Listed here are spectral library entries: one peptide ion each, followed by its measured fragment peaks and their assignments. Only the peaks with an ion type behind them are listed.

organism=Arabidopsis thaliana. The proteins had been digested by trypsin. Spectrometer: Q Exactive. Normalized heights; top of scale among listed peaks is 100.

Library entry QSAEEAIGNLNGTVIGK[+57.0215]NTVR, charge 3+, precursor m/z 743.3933
330.129 | 12 AEE internal / 422.755 | 10 y7(2+) / 489.278 | 15 y4 / 528.193 | 17 b5-NH3 / 551.325 | 13 y10(2+) / 598.245 | 18 b6-H2O /
599.229 | 9 b6-NH3 / 608.344 | 15 y11(2+) / 616.257 | 7 b6 / 656.378 | 5 y5-H2O / 664.887 | 10 y12(2+) / 674.396 | 14 y5 /
711.332 | 15 b7-H2O / 721.902 | 12 y13(2+) / 731.417 | 100 y6 / 737.391 | 26 parent-H2O(3+) / 750.420 | 53 y14(2+) / 768.354 | 7 b8-H2O /
798.452 | 12 y15-NH3(2+) / 806.965 | 27 y15(2+) / 833.968 | 9 y16-NH3(2+) / 842.480 | 22 y16(2+) / 844.507 | 95 y7 / 906.996 | 12 y17(2+) /
943.570 | 50 y8 / 995.482 | 10 b10-H2O / 1044.616 | 25 y9 / 1101.642 | 72 y10 / 1198.659 | 17 y11-NH3 / 1215.683 | 89 y11 /
1328.767 | 18 y12 / 1499.835 | 46 y14
P(correct): 90%

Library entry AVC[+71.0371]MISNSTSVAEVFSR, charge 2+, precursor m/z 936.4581
409.218 | 6 y3 / 419.177 | 4 C[+71.0371]MI internal / 476.200 | 4 b4 / 508.289 | 6 y4 / 561.289 | 2 a5 / 589.289 | 2 b5 /
637.335 | 3 y5 / 708.369 | 8 y6 / 807.432 | 3 y7 / 894.472 | 9 y8 / 995.519 | 11 y9 / 1082.550 | 17 y10 /
1179.569 | 3 y11-NH3 / 1196.596 | 25 y11 / 1265.608 | 13 y12-H2O / 1283.627 | 100 y12 / 1378.695 | 6 y13-H2O / 1396.712 | 44 y13 /
1510.735 | 4 y14-NH3 / 1527.751 | 27 y14 / 1701.801 | 5 y15
P(correct): 90%